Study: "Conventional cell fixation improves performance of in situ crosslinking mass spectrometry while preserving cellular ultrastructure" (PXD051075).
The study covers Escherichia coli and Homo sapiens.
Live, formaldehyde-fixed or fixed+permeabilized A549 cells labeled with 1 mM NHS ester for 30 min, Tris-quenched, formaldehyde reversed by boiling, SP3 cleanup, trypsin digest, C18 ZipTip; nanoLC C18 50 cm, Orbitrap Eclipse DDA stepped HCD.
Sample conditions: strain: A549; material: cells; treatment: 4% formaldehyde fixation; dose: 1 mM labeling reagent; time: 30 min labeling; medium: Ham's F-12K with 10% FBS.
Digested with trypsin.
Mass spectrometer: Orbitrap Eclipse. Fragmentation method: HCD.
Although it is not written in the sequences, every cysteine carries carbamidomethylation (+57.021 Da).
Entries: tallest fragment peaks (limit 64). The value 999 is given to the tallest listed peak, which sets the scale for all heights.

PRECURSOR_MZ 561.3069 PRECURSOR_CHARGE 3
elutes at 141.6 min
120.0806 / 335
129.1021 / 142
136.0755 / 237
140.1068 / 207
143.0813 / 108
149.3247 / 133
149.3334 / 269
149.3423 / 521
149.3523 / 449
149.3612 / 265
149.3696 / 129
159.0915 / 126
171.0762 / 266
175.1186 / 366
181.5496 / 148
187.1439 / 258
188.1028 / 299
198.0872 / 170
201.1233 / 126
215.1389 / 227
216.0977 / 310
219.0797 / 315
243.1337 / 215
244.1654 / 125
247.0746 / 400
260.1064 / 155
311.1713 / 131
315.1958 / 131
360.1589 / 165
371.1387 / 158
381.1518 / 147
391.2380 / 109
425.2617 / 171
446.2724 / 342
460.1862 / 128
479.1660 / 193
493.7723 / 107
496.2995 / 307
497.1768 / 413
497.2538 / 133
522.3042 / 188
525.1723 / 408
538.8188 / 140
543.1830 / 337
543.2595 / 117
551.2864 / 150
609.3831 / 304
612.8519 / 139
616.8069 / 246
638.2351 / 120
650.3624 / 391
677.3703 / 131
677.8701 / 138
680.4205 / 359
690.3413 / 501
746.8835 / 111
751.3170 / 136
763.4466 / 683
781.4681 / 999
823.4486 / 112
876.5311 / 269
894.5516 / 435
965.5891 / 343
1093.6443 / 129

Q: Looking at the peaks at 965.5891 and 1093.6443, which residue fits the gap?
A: The spacing of 128.0552 matches glutamine (Q), whose residue mass is 128.0586.

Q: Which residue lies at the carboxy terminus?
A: Arginine [R].

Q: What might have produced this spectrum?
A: NTIEMQAITALAHLR
How sure: firm
Competing matches: n/a

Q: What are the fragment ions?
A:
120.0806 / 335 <?>
129.1021 / 142 <?>
136.0755 / 237 <?>
140.1068 / 207 <?>
143.0813 / 108 <?>
149.3247 / 133 <?>
149.3334 / 269 <?>
149.3423 / 521 <?>
149.3523 / 449 <?>
149.3612 / 265 <?>
149.3696 / 129 <?>
159.0915 / 126 <?>
171.0762 / 266 <?>
175.1186 / 366 <y1+>
181.5496 / 148 <?>
187.1439 / 258 <?>
188.1028 / 299 <a2+>
198.0872 / 170 <b2-H2O+>
201.1233 / 126 <?>
215.1389 / 227 <?>
216.0977 / 310 <b2+>
219.0797 / 315 <?>
243.1337 / 215 <?>
244.1654 / 125 <?>
247.0746 / 400 <?>
260.1064 / 155 <?>
311.1713 / 131 <b3-H2O+>
315.1958 / 131 <?>
360.1589 / 165 <?>
371.1387 / 158 <?>
381.1518 / 147 <?>
391.2380 / 109 <y7++>
425.2617 / 171 <y3+>
446.2724 / 342 <?>
460.1862 / 128 <EMQA internal>
479.1660 / 193 <?>
493.7723 / 107 <?>
496.2995 / 307 <y4+>
497.1768 / 413 <?>
497.2538 / 133 <?>
522.3042 / 188 <?>
525.1723 / 408 <?>
538.8188 / 140 <y10-NH3++>
543.1830 / 337 <?>
543.2595 / 117 <?>
551.2864 / 150 <?>
609.3831 / 304 <y5+>
612.8519 / 139 <y11++>
616.8069 / 246 <?>
638.2351 / 120 <?>
650.3624 / 391 <?>
677.3703 / 131 <y12++>
677.8701 / 138 <y12++ isotope>
680.4205 / 359 <y6+>
690.3413 / 501 <?>
746.8835 / 111 <?>
751.3170 / 136 <?>
763.4466 / 683 <?>
781.4681 / 999 <y7+>
823.4486 / 112 <?>
876.5311 / 269 <?>
894.5516 / 435 <y8+>
965.5891 / 343 <y9+>
1093.6443 / 129 <y10+>

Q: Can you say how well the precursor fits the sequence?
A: The m/z calculates to 561.3067, so the error is +0.4 ppm.